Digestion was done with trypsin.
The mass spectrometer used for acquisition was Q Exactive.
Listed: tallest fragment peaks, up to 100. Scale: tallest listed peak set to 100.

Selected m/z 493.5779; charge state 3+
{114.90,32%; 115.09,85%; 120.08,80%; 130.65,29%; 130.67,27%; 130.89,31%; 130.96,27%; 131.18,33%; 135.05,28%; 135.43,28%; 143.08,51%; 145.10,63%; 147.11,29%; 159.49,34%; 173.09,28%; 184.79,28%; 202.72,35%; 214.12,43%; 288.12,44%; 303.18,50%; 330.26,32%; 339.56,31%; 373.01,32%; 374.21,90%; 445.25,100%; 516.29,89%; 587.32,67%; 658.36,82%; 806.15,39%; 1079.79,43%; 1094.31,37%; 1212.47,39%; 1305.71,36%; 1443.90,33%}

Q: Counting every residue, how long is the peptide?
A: A total of 16 residues.

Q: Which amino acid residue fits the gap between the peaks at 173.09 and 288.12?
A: Observed difference: 115.03. Matching residue: aspartate (D). Residue mass: 115.03.

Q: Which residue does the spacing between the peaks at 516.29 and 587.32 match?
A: It works out to 71.03, which fits alanine (A) (residue mass 71.04).

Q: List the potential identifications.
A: {"TADFASEVAAAAAGRA": "99%"}

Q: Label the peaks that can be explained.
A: 115.09 -> int(AA-CO), 120.08 -> imm F, 143.08 -> int(AA), 145.10 -> a2, 173.09 -> b2, 214.12 -> int(AAA), 288.12 -> b3, 303.18 -> y3, 374.21 -> y4, 445.25 -> y5, 516.29 -> y6, 587.32 -> y7, 658.36 -> y8

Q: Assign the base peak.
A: The signal at m/z 445.25 is annotated y5: the last 5 residues (AAGRA), charge 1+.

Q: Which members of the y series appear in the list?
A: y3, y4, y5, y6, y7 and y8.

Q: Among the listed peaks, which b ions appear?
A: b2 and b3.